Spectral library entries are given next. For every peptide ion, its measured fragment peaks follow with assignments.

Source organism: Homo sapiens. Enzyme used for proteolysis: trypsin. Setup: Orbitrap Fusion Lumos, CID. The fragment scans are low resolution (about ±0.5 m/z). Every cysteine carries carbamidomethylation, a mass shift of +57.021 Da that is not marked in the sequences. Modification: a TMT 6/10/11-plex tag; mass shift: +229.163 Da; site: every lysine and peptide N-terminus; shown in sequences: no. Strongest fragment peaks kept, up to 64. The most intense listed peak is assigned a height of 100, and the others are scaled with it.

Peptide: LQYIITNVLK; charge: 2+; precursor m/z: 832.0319
```
    [823.25:100.0] precursor-H2O^2+
    [803.57:97.9] y5
    [747.45:86.6] b4
    [916.57:82.7] y6
    [1192.71:68.2] y8
    [634.40:63.0] b3
    [860.59:61.7] b5
    [1320.82:60.8] y9
    [471.33:47.0] b2
    [1174.66:46.8] b8
    [1287.77:46.3] b9
    [1029.68:43.6] y7
    [801.40:38.1]
    [809.88:37.0]
    [489.28:36.0] y2
    [702.42:34.3] y4
    [376.25:32.8] y1
    [787.94:31.4]
    [1098.65:30.9]
    [1505.90:30.8]
    [771.63:30.4]
    [782.27:29.6]
    [961.65:29.3] b6
    [807.23:29.1]
    [787.12:26.9]
    [1075.54:26.9] b7
    [778.06:26.0]
    [1077.99:25.9]
    [1063.21:25.2]
    [1508.87:24.9]
    [813.60:24.8]
    [753.36:24.6]
    [984.89:24.5]
    [802.37:23.7]
    [1207.62:23.2]
    [1133.43:23.1]
    [887.50:23.1]
    [1076.76:23.1]
    [772.52:22.8]
    [804.54:22.0] y5 iso1
    [588.32:21.9] y3
    [819.64:21.8]
    [891.42:21.7]
    [1176.66:21.3]
    [343.33:20.9] b1
    [737.94:20.8]
    [1048.16:20.3]
    [756.54:20.2]
    [921.28:19.5]
    [761.70:19.3]
    [901.47:18.9]
    [1504.90:18.8]
    [749.38:18.2]
    [1013.02:18.0]
    [1506.86:17.8]
    [443.72:17.8]
    [746.63:17.5]
    [775.39:17.4]
    [994.40:17.0]
    [1178.50:16.8]
    [814.65:16.4]
    [954.16:15.8]
    [768.15:15.5]
    [923.51:15.1]
```
P(correct): 0.99

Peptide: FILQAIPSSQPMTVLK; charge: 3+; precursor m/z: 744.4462
```
    [863.27:100.0] b14-H2O^2+
    [915.56:99.4] b6
    [659.08:76.4] y10^2+
    [489.39:62.3] y2
    [916.60:60.4] b6 iso1
    [917.59:55.6] y6
    [918.67:32.3] y6 iso1
    [459.41:29.9] y6^2+
    [928.79:29.7] b15^2+
    [376.29:21.3] y1
    [400.22:20.5]
    [872.48:18.9] b14^2+
    [490.33:16.9]
    [458.46:16.8] b6^2+
    [802.48:16.0] b5
    [1316.83:15.4] y10
    [401.71:15.0] b5^2+ or y5-H2O^2+
    [588.34:13.0] y3
    [1314.71:12.0] b10
    [837.77:10.6]
    [731.09:10.4]
    [871.71:10.3] y14^2+
    [864.19:10.0]
    [732.58:9.6]
    [659.97:9.6]
    [658.18:9.3] b10^2+
    [1315.83:9.1] b10 iso1
    [1317.77:9.0] y10 iso1
    [810.38:9.0]
    [809.33:8.8]
    [798.99:8.6]
    [382.21:8.3]
    [689.56:8.2] y4
    [735.06:7.9]
    [735.88:7.5]
    [986.54:7.4]
    [803.53:7.3]
    [941.46:7.2]
    [650.10:6.9]
    [726.24:6.8]
    [987.54:6.6]
    [813.01:6.5]
    [706.69:6.2]
    [649.09:6.0]
    [726.86:5.9]
    [900.54:5.7] y6-NH3
    [901.39:5.7]
    [902.45:5.5]
    [822.92:5.1]
    [919.92:4.9]
    [828.58:4.6]
    [503.17:4.6]
    [377.26:4.6] b1
    [502.33:4.5]
    [645.30:4.5]
    [688.33:4.4]
    [899.52:4.4] y6-H2O
    [651.05:4.2]
    [768.27:4.2]
    [811.60:4.1]
    [704.62:4.1]
    [712.00:4.1]
    [679.23:4.1]
    [878.70:4.1]
```
P(correct): 0.99

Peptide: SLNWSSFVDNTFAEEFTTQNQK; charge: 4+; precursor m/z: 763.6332
```
    [741.04:100.0] b11^2+
    [750.57:85.4]
    [951.60:70.4] y14^2+
    [618.37:52.5] y3
    [575.97:51.1] b8^2+
    [746.22:51.1]
    [517.43:49.6]
    [1001.24:43.9] y15^2+
    [886.64:43.7]
    [755.01:43.3]
    [713.00:42.7] y10^2+
    [805.57:39.5] b12-H2O^2+
    [786.53:39.2] y11^2+
    [943.06:33.4]
    [376.25:33.1] y1
    [887.40:25.0]
    [504.29:22.9] y2
    [850.18:21.1] b13^2+
    [751.65:20.8]
    [1051.54:20.5] b7
    [731.63:19.1]
    [904.48:17.7] b6
    [844.48:17.5]
    [1118.31:17.4] y17^2+
    [1052.58:17.3]
    [729.66:16.4]
    [1094.31:15.7]
    [894.00:15.6] y13^2+
    [742.01:14.4]
    [837.13:14.3] y12^2+
    [730.39:14.3] b4
    [777.74:13.8]
    [817.50:13.6] b5
    [732.43:13.4]
    [970.25:13.1]
    [1043.77:13.0]
    [619.38:12.9] y3 iso1
    [677.41:12.7] y9^2+
    [933.76:12.3]
    [1103.26:12.2] b17^2+
    [893.07:12.1]
    [434.91:11.8]
    [1044.54:11.6]
    [526.41:11.6]
    [905.56:11.2] b6 iso1
    [1150.59:10.8] b8
    [952.56:10.5]
    [1095.27:10.5]
    [847.47:10.4] y5
    [424.41:10.4] y5^2+
    [1144.72:10.3]
    [806.48:10.3]
    [971.00:9.5]
    [544.29:9.4] b3
    [1074.77:9.0] y16^2+
    [704.99:9.0]
    [1085.31:9.0]
    [992.27:9.0]
    [601.36:8.8] y3-NH3
    [612.97:8.8] y8^2+
    [704.20:8.6]
    [794.37:8.6]
    [373.86:8.5] y4^2+
    [841.63:8.5]
```
P(correct): 0.99